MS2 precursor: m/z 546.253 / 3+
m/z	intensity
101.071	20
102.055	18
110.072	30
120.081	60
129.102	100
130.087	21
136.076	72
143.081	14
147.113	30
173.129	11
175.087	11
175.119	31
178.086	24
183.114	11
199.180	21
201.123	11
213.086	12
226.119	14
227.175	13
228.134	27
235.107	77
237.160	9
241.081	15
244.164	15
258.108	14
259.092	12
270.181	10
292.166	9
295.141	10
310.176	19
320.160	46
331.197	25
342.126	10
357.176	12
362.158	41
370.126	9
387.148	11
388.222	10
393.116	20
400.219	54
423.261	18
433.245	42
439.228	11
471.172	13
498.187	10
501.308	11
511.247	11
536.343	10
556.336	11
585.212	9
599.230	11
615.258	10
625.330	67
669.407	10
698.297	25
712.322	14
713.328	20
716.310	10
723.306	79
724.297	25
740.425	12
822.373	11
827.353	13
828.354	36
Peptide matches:
  VQEEETVVPQS[Phospho]PSK (0.98)
Modifications: phosphorylation on S11
Backbone bonds with an ion: 8 of 13
Protein: DNA-binding protein modulo (mod, P13469)
Observed mass: 1635.737 Da
Interpreted peaks: {"y1": 147.113, "y3": 331.197, "y6": 723.306, "y6++": 362.158, "y7": 822.373, "b2": 228.134, "b3": 357.176, "b5": 615.258, "b6": 716.310, "y1-H2O": 129.102, "y1-NH3": 130.087, "y4-H3PO4": 400.219, "y6-H3PO4": 625.330, "b6-H2O": 698.297, "int QEE": 387.148, "int PQS[Phospho]": 393.116, "Q immonium": 101.071, "E immonium": 102.055}

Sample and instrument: In terms of species, the sample is from Drosophila melanogaster. The enzyme used for digestion was trypsin. The fragmentation method was HCD, and the measurements were made on Q Exactive.